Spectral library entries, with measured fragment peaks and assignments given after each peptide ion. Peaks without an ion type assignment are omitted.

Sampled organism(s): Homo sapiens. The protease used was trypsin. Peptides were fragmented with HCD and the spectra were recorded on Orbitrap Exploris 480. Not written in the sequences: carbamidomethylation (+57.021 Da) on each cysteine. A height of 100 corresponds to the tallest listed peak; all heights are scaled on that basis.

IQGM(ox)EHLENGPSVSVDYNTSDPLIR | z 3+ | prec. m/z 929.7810
175.119 21 y1
225.123 11 b2-NH3
242.150 17 b2
498.340 100 y4
611.779 10 b11 2+
613.367 20 y5
646.292 49 b12-H2O 2+
655.293 12 b12 2+
681.828 13 y12-NH3 2+
682.326 14 y12-NH3 2+ isotope
695.825 25 b13-H2O 2+
700.399 42 y6
704.830 14 b13 2+
739.342 36 b14-H2O 2+
801.446 23 y7
855.393 13 b16 2+
855.894 17 b16 2+ isotope
915.489 55 y8
1078.553 51 y9
1125.500 32 b10
1175.571 12 y10-H2O
1176.557 12 y10-NH3
1193.578 97 y10
How sure: 99%

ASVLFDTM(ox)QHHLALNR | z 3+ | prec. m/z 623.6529
120.081 13 immonium F
131.082 7 a2
159.076 12 b2
159.113 7 internal-SV-CO
175.119 8 y1
185.165 16 internal-VL-CO
187.108 8 internal-SV
213.160 8 internal-VL
240.134 71 b3-H2O
258.145 22 b3
371.229 10 b4
402.246 9 y3
473.284 12 y4
537.940 14 y13 3+
568.294 10 y9 2+
570.964 14 y14 3+
586.368 19 y5
586.819 10 y10-CH4SO 2+
618.817 25 y10 2+
644.331 11 y11-CH4SO 2+
676.331 47 y11 2+
717.866 34 y12-CH4SO 2+
723.426 19 y6
749.865 100 y12 2+
774.407 22 y13-CH4SO 2+
774.909 28 y13-CH4SO 2+ isotope
806.407 46 y13 2+
806.907 58 y13 2+ isotope
855.943 9 y14 2+
860.485 11 y7
How sure: 99%